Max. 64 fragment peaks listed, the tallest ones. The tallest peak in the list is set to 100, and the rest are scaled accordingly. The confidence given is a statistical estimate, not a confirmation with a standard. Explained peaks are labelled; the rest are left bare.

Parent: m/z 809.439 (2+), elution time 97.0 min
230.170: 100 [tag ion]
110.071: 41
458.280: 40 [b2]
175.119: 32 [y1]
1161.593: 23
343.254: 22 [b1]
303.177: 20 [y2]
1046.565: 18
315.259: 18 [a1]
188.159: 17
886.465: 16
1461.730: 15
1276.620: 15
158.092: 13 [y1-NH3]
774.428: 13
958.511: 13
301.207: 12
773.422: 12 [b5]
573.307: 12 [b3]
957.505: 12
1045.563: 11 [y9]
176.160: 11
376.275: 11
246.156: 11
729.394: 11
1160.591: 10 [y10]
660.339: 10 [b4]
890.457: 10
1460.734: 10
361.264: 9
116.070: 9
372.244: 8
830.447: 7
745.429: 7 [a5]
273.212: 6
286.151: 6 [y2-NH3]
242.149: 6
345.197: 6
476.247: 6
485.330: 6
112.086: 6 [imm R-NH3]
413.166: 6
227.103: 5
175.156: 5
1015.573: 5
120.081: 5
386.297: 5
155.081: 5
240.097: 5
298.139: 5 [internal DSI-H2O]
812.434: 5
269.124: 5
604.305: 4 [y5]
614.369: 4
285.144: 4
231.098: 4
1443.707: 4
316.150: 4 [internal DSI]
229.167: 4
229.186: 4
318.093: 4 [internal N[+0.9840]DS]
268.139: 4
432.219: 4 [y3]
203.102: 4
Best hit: [+229.1629]-LN[+0.9840]DSILQATEQR 0.99
Modifications: a TMT 6/10/11-plex tag on the N-terminus and deamidation on N2
Explained intensity: 46%
Backbone bonds with an ion: 9 of 11
Organism: Homo sapiens
Measured neutral mass: 1616.863 Da
Residues the ladder does not order: L6-Q7, A8-T9

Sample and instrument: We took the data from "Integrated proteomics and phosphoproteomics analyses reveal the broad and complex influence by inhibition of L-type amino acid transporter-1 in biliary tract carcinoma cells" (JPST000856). The sample originates from Homo sapiens. The sample: strain: KKU-213; material: biliary tract cancer cells; extract: whole proteome. Peptides were generated by digestion with trypsin. What were the spectra measured on? Q Exactive.